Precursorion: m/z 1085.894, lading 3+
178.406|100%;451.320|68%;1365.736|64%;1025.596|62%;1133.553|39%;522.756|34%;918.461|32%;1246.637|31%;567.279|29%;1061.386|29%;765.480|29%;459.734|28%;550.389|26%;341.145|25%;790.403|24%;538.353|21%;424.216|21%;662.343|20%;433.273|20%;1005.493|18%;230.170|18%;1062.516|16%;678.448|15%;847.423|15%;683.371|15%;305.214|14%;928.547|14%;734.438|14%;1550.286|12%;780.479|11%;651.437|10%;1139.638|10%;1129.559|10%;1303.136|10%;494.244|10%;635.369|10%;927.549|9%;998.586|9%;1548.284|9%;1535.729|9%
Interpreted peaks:
  451.320 y1+ +K[+304.2071]
  550.389 y2+ +V
  678.448 y3+ +Q
  765.480 y4+ +S
  928.547 y5+ +Y
  1025.596 y6+ +P
  1139.638 y7+ +N
  1365.736 y9+ +PE
  683.371 y9++
  433.273 b2+ +[+304.2071]-GA
  662.343 b4+ +ND
  790.403 b5+ +Q
  847.423 b6+ +G
  918.461 b7+ +A
  1005.493 b8+ +S
  1062.516 b9+ +G
  1133.553 b10+ +A
  1246.637 b11+ +L
  1535.729 b14+ +SSD
  341.145 internal-PEN
  305.214 tag ion
Peptide matches:
1. [+304.2071]-GANDQGASGALSSDLELPENPYSQVK[+304.2071] 0.99
Explained intensity: 59%; From protein: Cingulin (CGN, Q9P2M7); Residues whose order the peaks leave open: G1-A2, N3-D4, S12-D14, L15-L17, P18-E19

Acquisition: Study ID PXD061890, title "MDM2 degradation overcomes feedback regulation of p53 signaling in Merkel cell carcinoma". Sample from Homo sapiens. The study tests whether degrading MDM2 (KTX-049, KT-253) activates p53 more potently than inhibiting it (DS-3032) in Merkel cell carcinoma. In this dataset, virus-positive MCC cell lines MKL-1 and WaGa were treated in triplicate with DMSO, KTX-049 or DS-3032 for 1 or 24 h. Their proteomes were profiled by TMT multiplexing, with each run being one fraction of a cell-line plex. The protease here was trypsin. MS2 spectra: HCD, acquired on Orbitrap Fusion Lumos.